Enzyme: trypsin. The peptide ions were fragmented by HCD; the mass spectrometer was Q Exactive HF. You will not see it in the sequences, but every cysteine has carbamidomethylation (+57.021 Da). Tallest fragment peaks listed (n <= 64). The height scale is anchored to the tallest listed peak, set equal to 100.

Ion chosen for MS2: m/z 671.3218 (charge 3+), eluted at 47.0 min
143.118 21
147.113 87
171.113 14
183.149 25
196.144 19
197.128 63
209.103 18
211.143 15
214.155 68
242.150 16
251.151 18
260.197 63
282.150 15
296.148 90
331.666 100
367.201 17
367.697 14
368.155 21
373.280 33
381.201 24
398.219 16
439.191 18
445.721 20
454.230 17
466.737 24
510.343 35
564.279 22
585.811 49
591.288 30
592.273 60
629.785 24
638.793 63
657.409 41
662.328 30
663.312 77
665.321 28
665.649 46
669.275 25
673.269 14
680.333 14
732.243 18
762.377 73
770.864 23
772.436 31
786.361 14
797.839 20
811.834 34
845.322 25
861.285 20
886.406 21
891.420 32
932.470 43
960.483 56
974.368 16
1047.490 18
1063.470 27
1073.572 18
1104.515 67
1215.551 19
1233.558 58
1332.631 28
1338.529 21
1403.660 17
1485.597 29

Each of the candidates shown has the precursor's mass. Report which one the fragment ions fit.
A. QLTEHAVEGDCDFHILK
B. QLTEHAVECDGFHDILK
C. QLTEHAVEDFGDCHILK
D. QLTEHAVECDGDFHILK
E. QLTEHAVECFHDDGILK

Candidate A.

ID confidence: high
Fragment assignments: y1 +K (147.113), y2 +L (260.197), y3 +I (373.280), y4 +H (510.343), y5 +F (657.409), y6 +D (772.436), y7 +C (932.470), y7 2+ (466.737), y8 +D (1047.490), y9 +G (1104.515), y10 +E (1233.558), y11 +V (1332.631), y12 +A (1403.660), y13 2+ +H (770.864), b2 +QL (242.150), b6 (680.333), y10-H2O (1215.551), b4-H2O (454.230), b5-H2O (591.288), b5-NH3 (592.273), b5-H2O 2+ (296.148), b6-H2O (662.328), b6-NH3 (663.312), b6-H2O 2+ (331.666), b7-NH3 (762.377), b7-H2O 2+ (381.201), b8-NH3 (891.420), b8-H2O 2+ (445.721), b10-NH3 (1063.470), b12-NH3 (1338.529), b12-H2O 2+ (669.275), b13-NH3 (1485.597), b14-NH3 2+ (811.834), a2 (214.155), precursor-H2O 3+ (665.321), precursor-NH3 3+ (665.649), internal-AV-CO (143.118), internal-AV (171.113), internal-HA (209.103), internal-HI (251.151), internal-TEH (368.155), internal-FHI (398.219), internal-TEHA (439.191)